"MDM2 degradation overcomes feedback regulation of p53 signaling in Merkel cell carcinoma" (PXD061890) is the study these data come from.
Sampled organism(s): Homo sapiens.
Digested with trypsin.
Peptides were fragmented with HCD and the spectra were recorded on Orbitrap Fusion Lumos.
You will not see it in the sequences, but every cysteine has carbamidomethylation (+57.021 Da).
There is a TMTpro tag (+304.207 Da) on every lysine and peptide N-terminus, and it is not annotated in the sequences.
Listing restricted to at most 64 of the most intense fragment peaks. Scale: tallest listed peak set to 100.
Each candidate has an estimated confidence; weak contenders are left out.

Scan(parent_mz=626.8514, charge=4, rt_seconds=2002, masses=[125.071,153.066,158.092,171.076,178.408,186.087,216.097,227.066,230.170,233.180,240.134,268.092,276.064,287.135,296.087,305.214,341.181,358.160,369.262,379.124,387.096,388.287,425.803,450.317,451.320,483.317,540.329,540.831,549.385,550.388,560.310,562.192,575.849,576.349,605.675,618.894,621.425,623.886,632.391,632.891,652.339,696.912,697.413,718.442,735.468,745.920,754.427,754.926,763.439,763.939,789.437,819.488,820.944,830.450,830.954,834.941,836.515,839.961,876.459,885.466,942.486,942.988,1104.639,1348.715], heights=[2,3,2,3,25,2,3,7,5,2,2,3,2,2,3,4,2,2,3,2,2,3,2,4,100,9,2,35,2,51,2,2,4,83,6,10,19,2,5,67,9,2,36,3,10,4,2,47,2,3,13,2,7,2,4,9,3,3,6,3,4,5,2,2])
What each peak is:
* 158.092 = int NA-CO
* 186.087 = int NA
* 216.097 = int TN
* 276.064 = int DC
* 287.135 = int TNA
* 305.214 = tag ion
* 358.160 = int IED
* 369.262 = b1 2+
* 425.803 = b2 2+
* 451.320 = y1
* 483.317 = b3 2+
* 540.831 = b4 2+
* 550.388 = y2
* 576.349 = b5 2+
* 621.425 = y3
* 623.886 = b6-H2O 2+
* 632.891 = b6 2+
* 697.413 = b7 2+
* 718.442 = y4-NH3
* 735.468 = y4
* 745.920 = b8-H2O 2+
* 754.926 = b8 2+
* 819.488 = y5-NH3
* 834.941 = b9 2+
* 836.515 = y5
* 876.459 = b10-H2O 2+
* 885.466 = b10 2+
* 942.486 = b11 2+
* 942.988 = b11 2+ isotope
Leading candidate: KLDDAIEDCTNAVK
Confidence: 0.99
Other candidates: -
Molecular formula: C89[13C]21H185N21[15N]6O35S
Error: -0.4 ppm
Protein: DnaJ homolog subfamily C member 7 (DNAJC7, Q99615)
Protein positions: 309-322
Species: Homo sapiens
Observed mass: 2503.376 Da
Residues whose order the peaks leave open: none